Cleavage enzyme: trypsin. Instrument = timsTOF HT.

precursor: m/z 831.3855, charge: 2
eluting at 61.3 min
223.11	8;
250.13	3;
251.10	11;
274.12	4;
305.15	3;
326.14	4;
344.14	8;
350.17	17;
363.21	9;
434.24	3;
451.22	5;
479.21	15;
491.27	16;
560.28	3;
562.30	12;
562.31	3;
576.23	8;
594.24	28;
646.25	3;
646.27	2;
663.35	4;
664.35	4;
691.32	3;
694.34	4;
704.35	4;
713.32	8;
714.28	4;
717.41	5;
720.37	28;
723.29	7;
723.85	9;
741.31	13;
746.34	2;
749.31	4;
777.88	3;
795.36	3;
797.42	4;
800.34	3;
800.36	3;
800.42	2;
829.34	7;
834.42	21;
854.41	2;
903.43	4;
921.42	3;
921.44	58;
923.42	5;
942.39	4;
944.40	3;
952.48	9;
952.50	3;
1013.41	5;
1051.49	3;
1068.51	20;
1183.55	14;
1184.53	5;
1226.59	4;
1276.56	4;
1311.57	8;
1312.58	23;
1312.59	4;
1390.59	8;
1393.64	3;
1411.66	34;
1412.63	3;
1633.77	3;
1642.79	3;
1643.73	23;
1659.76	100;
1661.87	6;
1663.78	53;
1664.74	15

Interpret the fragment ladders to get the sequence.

Converting the precursor at m/z 831.3855 (2+) to neutral mass gives 1660.756 Da.

From the C-terminus, the y series, with water plus one proton (19.018) as its origin:
y? 250.13: +231.11 = a gap, left open
y? 363.21: +113.08 = L/I
y? 434.24: +71.03 = A
y? 491.27: +57.03 = G
y? 562.30: +71.03 = A
y? 663.35: +101.05 = T
y? 720.37: +57.02 = G
y? 834.42: +114.05 = N
y? 921.44: +87.02 = S
y? 1068.51: +147.07 = F
y? 1183.55: +115.04 = D
y? 1312.58: +129.03 = E
y? 1411.66: +99.08 = V
Step from the last y ion to MH+: 250.10 = a mass that would fit S + Y

Start at 1.007 (a proton) and follow the b series from the N-terminus:
b2 251.10: +250.09 = a mass that would fit S + Y
b3 350.17: +99.07 = V
b4 479.21: +129.04 = E
b5 594.24: +115.03 = D
b6 741.31: +147.07 = F
b8 942.39: +201.08 = a mass that would fit N + S
b? 1412.63: +470.24 = a gap, left open
Subtract the last b ion from the whole peptide (MH+, less water): 231.12 = a gap, left open

The steps fix [gap 250.09]VEDFSNGTAGAL[gap 231.11], where a mass stands for residues that they leave open. Read L as L or I.

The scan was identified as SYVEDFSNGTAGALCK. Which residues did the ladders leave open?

SY accounts for the 250.09 gap (calc. 250.095).
CK accounts for the 231.11 gap (calc. 231.104).
Total: 1660.740 Da calculated, 1660.756 Da from the precursor.

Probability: 0.99
Assignments:
| m/z | ion |
|---|---|
| 250.13 | y2 |
| 363.21 | y3 |
| 434.24 | y4 |
| 491.27 | y5 |
| 562.30 | y6 |
| 663.35 | y7 |
| 720.37 | y8 |
| 834.42 | y9 |
| 921.44 | y10 |
| 1068.51 | y11 |
| 1183.55 | y12 |
| 1312.58 | y13 |
| 1411.66 | y14 |
| 251.10 | b2 |
| 350.17 | b3 |
| 479.21 | b4 |
| 594.24 | b5 |
| 741.31 | b6 |
| 942.39 | b8 |
| 1412.63 | b14 |
| 903.43 | y10-H2O |
| 1051.49 | y11-NH3 |
| 1393.64 | y14-H2O |
| 576.23 | b5-H2O |
| 723.29 | b6-H2O |
| 223.11 | a2 |
| 451.22 | a4 |
| 713.32 | a6 |
| 326.14 | internal VED-H2O |
| 344.14 | internal VED |